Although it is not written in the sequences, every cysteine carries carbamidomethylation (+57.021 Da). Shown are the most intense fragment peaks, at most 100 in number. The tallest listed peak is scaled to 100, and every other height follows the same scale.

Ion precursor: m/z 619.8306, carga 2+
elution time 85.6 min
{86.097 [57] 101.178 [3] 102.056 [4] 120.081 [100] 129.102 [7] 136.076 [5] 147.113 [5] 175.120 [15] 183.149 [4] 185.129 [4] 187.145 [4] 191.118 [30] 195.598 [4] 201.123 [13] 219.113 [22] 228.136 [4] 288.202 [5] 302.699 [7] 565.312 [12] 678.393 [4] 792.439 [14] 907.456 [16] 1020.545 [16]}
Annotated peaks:
ion	m/z
y1 +R	175.120
y2 +I	288.202
y4 +NY	565.312
y5 +I	678.393
y6 +N	792.439
y7 +D	907.456
y8 +L	1020.545
b2 +FA	219.113
a2	191.118
AL internal	185.129
NI internal	228.136
L/I immonium	86.097
F immonium	120.081
Y immonium	136.076
Possible identities: {"FALDNINYIR": "99%"}
Mods: none
Formula: C57H87N15O16
Calculated monoisotopic mass: 1237.6455 Da
Mass error: +0.9 ppm
Matched intensity: 86%
Cleavages seen: 7 of 9
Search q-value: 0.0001
Precursor neutral mass: 1237.647 Da
Stretches of unproven order: F1-A2, N7-Y8

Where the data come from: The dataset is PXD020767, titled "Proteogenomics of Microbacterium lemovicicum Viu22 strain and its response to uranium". The sample analysed here came from Microbacterium sp. LEw-1055. Conditions of this sample: strain: Viu22. Digestion was done with trypsin. Acquisition was done on Q Exactive HF.